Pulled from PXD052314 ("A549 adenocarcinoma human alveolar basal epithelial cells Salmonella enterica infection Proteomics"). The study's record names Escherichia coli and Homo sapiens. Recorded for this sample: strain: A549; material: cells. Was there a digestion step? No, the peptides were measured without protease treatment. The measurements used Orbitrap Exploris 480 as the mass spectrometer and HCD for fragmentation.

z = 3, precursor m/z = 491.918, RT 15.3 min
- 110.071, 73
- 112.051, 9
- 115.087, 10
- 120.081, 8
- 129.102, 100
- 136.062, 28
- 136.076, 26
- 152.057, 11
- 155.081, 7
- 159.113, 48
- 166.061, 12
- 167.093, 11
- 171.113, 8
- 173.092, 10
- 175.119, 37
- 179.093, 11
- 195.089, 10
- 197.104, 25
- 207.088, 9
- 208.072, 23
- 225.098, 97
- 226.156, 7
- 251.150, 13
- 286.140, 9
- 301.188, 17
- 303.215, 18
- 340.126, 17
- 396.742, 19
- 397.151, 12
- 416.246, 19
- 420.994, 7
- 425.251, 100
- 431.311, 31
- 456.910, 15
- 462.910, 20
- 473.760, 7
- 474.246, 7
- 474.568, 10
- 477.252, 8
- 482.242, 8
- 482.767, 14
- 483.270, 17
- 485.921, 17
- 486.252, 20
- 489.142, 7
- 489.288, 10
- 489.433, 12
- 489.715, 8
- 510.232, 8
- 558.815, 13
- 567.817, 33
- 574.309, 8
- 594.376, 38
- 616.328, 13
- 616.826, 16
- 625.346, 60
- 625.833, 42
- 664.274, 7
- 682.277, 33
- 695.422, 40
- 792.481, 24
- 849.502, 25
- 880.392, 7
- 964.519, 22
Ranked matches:
- SHDGLDGPTYKKR: confident
Molecular formula: C63H100N20O21
Calculated monoisotopic mass: 1472.7372 Da
Intensity explained: 63%
Backbone bonds with an ion: 12 of 12
Species: Homo sapiens
Neutral mass: 1472.732 Da
Residues whose order the peaks leave open: none
Assignments:
immonium H	110.071
immonium Y	136.076
int(GP)	155.081
int(GL)	171.113
y1	175.119
a2	197.104
b2-H2O	207.088
b2	225.098
int(DGL)	286.140
y2	303.215
b3	340.126
y6++	396.742
b4	397.151
y7-H2O++	416.246
y7++	425.251
y3	431.311
y12+++	462.910
y8-H2O++	473.760
y8-NH3++	474.246
y8++	482.767
y8++ 13C	483.270
precursor-H2O+++	485.921
precursor-NH3+++	486.252
b5	510.232
y10-H2O++	558.815
y10++	567.817
y4	594.376
y11-H2O++	616.328
y11-NH3++	616.826
b7-H2O	664.274
b7	682.277
y5	695.422
y6	792.481
y7	849.502
b9	880.392
y8	964.519